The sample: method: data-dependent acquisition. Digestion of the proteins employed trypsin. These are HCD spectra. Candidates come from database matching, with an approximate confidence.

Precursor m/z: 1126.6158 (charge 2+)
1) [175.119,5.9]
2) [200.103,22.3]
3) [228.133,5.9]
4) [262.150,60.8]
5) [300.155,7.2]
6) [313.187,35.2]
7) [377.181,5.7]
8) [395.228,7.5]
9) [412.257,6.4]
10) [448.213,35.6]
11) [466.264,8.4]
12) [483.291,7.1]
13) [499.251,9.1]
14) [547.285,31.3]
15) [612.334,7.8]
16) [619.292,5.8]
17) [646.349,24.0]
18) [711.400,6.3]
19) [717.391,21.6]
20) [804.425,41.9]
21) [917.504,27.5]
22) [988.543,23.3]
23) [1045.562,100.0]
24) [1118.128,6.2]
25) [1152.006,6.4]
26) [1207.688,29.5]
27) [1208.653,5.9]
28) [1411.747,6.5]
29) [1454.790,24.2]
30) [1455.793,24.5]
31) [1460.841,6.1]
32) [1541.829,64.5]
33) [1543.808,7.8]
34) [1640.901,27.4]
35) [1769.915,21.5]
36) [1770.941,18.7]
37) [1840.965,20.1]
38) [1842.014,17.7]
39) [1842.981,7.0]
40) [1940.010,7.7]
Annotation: 175.119 is y1, 200.103 is b2, 262.150 is y2, 300.155 is int(VAE), 313.187 is b3, 377.181 is y3, 395.228 is b4-NH3, 412.257 is b4, 448.213 is y4, 466.264 is b5-NH3, 483.291 is b5, 547.285 is y5, 612.334 is b6, 646.349 is y6, 711.400 is b7, 717.391 is y7, 804.425 is y8, 917.504 is y9, 988.543 is y10, 1045.562 is y11, 1207.688 is b12, 1454.790 is y15, 1455.793 is y15 13C, 1541.829 is y16, 1640.901 is y17, 1769.915 is y18, 1840.965 is y19, 1940.010 is y20
Match: QAIVAEVSE[-18.0106]VAKGALSAVVADSR [likely]
Observed mass: 2251.217 Da